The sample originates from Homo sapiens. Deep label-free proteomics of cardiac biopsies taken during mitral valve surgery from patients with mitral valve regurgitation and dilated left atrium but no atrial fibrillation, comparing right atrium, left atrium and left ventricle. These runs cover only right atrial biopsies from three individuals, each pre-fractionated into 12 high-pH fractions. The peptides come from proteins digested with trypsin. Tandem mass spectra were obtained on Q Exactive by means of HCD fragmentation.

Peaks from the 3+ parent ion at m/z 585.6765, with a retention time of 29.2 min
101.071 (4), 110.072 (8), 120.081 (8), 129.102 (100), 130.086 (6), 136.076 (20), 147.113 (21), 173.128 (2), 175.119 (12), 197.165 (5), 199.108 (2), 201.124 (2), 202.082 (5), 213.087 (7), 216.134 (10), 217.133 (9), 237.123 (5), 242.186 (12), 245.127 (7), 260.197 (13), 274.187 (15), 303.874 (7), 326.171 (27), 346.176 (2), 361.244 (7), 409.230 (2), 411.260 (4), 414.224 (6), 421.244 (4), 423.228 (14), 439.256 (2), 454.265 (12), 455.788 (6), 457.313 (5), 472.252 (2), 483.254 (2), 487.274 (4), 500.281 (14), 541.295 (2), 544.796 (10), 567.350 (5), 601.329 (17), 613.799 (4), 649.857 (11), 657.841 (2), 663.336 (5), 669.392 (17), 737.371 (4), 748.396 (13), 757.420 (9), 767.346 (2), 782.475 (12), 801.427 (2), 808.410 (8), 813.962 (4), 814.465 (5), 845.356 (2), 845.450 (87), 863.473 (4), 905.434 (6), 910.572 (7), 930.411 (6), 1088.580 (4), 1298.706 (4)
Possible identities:
  KISKPDLKPFTPEVR - very high, 99%
Matched intensity: 56%; Bonds covered: 11 of 14; Protein match: Microtubule-associated protein 1A (MAP1A, P78559); Residues: 458-472; Protein's organism: Homo sapiens; Precursor neutral mass: 1754.008 Da; Order not fixed by the main ion series: S3-K4, P5-D6, P12-E13
Annotation:
101.071 4 ?
110.072 8 ?
120.081 8 F immonium
129.102 100 ?
130.086 6 ?
136.076 20 ?
147.113 21 ?
173.128 2 internal IS-28
175.119 12 y1
197.165 5 ?
199.108 2 internal TP
201.124 2 internal IS
202.082 5 ?
213.087 7 internal PD
216.134 10 internal SK
217.133 9 internal PF-28
237.123 5 ?
242.186 12 b2
245.127 7 internal PF
260.197 13 ?
274.187 15 y2
303.874 7 ?
326.171 27 internal PDL
346.176 2 internal PFT
361.244 7 ?
409.230 2 ?
411.260 4 ?
414.224 6 y7-18^2
421.244 4 ?
423.228 14 y7^2
439.256 2 ?
454.265 12 internal KPDL
455.788 6 b8^2
457.313 5 b4
472.252 2 ?
483.254 2 y4-17
487.274 4 y8^2
500.281 14 y4
541.295 2 ?
544.796 10 ?
567.350 5 ?
601.329 17 y5
613.799 4 ?
649.857 11 y11^2
657.841 2 ?
663.336 5 ?
669.392 17 b6
737.371 4 ?
748.396 13 y6
757.420 9 y13^2
767.346 2 ?
782.475 12 b7
801.427 2 ?
808.410 8 ?
813.962 4 y14^2
814.465 5 y14^2 iso1
845.356 2 ?
845.450 87 y7
863.473 4 ?
905.434 6 ?
910.572 7 b8
930.411 6 ?
1088.580 4 ?
1298.706 4 y11